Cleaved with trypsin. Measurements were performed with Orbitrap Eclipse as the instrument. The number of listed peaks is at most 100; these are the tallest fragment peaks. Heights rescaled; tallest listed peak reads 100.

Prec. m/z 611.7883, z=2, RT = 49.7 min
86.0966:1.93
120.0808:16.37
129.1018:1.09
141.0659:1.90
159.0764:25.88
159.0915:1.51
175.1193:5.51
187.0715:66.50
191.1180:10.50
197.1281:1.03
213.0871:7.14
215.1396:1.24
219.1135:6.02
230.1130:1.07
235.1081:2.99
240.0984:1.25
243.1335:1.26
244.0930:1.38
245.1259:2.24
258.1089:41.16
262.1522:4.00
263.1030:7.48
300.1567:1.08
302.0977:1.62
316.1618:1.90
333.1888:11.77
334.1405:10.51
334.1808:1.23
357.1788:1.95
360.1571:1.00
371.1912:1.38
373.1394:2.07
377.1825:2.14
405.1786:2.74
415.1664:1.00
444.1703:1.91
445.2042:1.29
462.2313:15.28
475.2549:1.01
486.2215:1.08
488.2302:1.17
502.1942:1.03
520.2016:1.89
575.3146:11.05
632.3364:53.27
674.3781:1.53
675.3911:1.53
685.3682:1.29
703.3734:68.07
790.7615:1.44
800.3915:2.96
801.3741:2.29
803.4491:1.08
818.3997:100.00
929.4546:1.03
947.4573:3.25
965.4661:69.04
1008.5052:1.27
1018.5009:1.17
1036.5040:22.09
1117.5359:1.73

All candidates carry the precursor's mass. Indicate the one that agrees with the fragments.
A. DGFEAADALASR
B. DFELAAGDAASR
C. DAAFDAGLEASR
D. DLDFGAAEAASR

The answer is C, DAAFDAGLEASR. Series b and y, matched ions: 6 for A, 4 for B, 14 for C and 3 for D.

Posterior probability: 0.99
Fragment ions:
Imm-L/I	86.0966
Imm-F	120.0808
a2	159.0764
y1	175.1193
b2	187.0715
internal AF-CO	191.1180
internal LE-CO	215.1396
internal AF	219.1135
a3	230.1130
internal FD-CO	235.1081
b3-H2O	240.0984
internal LE	243.1335
internal DAG	244.0930
y2-NH3	245.1259
b3	258.1089
y2	262.1522
internal FD	263.1030
internal GLE	300.1567
y3-NH3	316.1618
y3	333.1888
internal AFD	334.1405
internal DAGL	357.1788
internal AGLE	371.1912
a4	377.1825
b4	405.1786
y4-NH3	445.2042
y4	462.2313
b5-H2O	502.1942
b5	520.2016
y5	575.3146
y6	632.3364
y7-H2O	685.3682
y7	703.3734
y8-H2O	800.3915
y8-NH3	801.3741
y8	818.3997
y9-H2O	947.4573
y9	965.4661
y10-H2O	1018.5009
y10	1036.5040